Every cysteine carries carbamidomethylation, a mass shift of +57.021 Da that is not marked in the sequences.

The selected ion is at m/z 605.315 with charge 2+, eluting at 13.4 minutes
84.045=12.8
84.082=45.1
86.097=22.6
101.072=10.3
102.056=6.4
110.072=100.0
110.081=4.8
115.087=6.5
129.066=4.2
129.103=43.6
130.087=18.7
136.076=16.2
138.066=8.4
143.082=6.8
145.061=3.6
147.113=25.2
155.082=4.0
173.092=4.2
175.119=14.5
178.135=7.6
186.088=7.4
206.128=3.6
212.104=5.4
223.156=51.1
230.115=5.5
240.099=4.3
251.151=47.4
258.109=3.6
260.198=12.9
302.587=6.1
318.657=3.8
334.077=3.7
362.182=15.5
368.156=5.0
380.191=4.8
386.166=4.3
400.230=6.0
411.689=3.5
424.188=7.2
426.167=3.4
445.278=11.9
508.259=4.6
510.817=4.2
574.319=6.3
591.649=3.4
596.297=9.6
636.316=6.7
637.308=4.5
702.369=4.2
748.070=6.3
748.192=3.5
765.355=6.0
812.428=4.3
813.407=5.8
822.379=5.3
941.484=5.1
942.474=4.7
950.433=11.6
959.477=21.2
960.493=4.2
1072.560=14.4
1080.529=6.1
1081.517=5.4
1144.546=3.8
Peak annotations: 147.113: y1; 260.198: y2; 445.278: y4; 574.319: y5; 702.369: y6; 959.477: y8; 1072.560: y9; 251.151: b2; 380.191: b3; 508.259: b4; 636.316: b5; 318.657: b5(2+); 765.355: b6; 822.379: b7; 411.689: b7(2+); 950.433: b8; 129.103: y1-H2O; 130.087: y1-NH3; 812.428: y7-H2O; 813.407: y7-NH3; 941.484: y8-H2O; 362.182: b3-H2O; 223.156: a2; 186.088: GQ internal; 230.115: EQ-CO internal; 240.099: EQ-H2O internal; 258.109: EQ internal; 368.156: EQQ-H2O internal; 386.166: EQQ internal; 84.045: imm(E-H2O); 84.082: imm(K-NH3); 86.097: imm(L/I); 101.072: imm(Q); 102.056: imm(E); 110.072: imm(H)
Proposed peptide: HLEQQEGQLK
Confidence: almost certain, 99%
PTMs: none
Formula: C51H84N16O18
Theoretical neutral mass: 1208.6149 Da
Matched intensity: 77%
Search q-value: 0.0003
Measured neutral mass: 1208.615 Da

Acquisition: Digestion of the proteins employed trypsin. Recorded with HCD fragmentation (instrument: Q Exactive HF).